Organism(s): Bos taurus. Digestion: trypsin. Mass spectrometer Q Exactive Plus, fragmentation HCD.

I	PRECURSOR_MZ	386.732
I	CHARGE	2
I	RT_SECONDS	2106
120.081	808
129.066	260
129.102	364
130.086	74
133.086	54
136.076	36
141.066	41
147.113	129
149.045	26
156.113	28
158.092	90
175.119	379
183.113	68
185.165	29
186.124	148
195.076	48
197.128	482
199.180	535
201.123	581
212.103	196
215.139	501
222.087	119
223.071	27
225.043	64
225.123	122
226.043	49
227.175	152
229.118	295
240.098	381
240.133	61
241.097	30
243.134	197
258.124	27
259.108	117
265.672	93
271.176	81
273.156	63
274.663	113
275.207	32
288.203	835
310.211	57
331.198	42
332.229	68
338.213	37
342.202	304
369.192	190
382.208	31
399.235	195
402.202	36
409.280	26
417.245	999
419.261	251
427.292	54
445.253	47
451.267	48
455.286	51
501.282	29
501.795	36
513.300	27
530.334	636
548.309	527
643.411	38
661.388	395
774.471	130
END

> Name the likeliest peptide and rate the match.
ELLAAGAK
Confidence: 0.90

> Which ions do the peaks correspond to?
y1-H2O: 129.102
y1-NH3: 130.086
y1: 147.113
y2-NH3: 201.123
a2: 215.139
b2-H2O: 225.123
b2: 243.134
y6++: 265.672
y5: 417.245
y6-NH3: 513.300
y6: 530.334
y7: 643.411

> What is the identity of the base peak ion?
Assignment for m/z 417.245: y5, i.e. the last 5 residues (AAGAK), charge 1+.